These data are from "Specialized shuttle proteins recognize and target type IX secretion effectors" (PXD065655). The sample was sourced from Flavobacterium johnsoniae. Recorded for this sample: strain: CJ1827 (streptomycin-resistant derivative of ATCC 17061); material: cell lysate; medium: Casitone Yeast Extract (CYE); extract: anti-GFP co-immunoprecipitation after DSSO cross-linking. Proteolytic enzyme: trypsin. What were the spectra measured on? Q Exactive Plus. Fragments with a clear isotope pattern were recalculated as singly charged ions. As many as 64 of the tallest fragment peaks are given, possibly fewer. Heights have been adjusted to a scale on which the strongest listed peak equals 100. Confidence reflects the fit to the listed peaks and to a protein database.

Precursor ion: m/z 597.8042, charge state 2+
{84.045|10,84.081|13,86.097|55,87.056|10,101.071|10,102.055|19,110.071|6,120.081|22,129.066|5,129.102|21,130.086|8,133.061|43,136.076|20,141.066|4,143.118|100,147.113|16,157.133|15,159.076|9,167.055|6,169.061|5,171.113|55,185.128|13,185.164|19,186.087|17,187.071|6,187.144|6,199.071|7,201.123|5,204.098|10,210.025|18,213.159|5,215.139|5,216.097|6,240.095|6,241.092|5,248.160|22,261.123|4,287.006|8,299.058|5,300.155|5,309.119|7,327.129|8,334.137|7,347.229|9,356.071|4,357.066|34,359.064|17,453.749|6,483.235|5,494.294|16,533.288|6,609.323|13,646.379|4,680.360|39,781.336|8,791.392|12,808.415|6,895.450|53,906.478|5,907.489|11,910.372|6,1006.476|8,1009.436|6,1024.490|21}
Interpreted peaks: 147.113 [y1 +K], 248.160 [y2 +T], 347.229 [y3 +V], 494.294 [y4 +F], 609.323 [y5 +D], 680.360 [y6 +A], 808.415 [y7 +Q], 895.450 [y8 +S], 1024.490 [y9 +E], 171.113 [b2 +GL], 300.155 [b3 +E], 129.102 [y1-H2O], 130.086 [y1-NH3], 791.392 [y7-NH3], 1006.476 [y9-H2O], 143.118 [a2], 159.076 [internal AD-CO], 187.071 [internal AD], 201.123 [internal VT], 216.097 [internal SQ], 334.137 [internal ADF], 84.045 [immonium E-H2O], 84.081 [immonium K-NH3], 86.097 [immonium L/I], 101.071 [immonium Q], 102.055 [immonium E], 120.081 [immonium F]
Assignment: GLESQADFVTK (confidence 0.99)
Formula: C52H83N13O19
Mass error: +0.9 ppm
Intensity explained: 60%
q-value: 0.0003
Protein: Metallophosphoesterase (Fjoh_4929, A5FA43)
Residues: 149-159